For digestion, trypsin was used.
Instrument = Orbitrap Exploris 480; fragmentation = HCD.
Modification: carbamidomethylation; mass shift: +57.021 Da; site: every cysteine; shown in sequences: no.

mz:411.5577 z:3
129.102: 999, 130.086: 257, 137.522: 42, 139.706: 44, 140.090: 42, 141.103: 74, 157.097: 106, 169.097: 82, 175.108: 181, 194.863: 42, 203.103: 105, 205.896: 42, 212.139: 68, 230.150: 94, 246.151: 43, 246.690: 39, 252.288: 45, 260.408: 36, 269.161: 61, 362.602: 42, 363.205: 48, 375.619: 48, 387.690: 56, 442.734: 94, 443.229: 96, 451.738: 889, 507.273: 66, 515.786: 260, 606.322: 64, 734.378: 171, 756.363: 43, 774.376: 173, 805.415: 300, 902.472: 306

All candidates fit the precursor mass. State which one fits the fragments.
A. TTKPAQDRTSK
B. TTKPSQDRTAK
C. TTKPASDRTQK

Choice A (TTKPAQDRTSK). The matched b and y ions number 8 for A, 5 for B and 6 for C.

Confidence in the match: very high
Identified fragments: y1-H2O 129.102; y1-NH3 130.086; internal PA-CO 141.103; b3-H2O++ 157.097; internal PA 169.097; a2 175.108; b2 203.103; internal TK-H2O 212.139; internal TK 230.150; y4++ 246.151; y8-H2O++ 442.734; y8-NH3++ 443.229; y8++ 451.738; y9-NH3++ 507.273; y9++ 515.786; y5 606.322; y6 734.378; y7 805.415; y8 902.472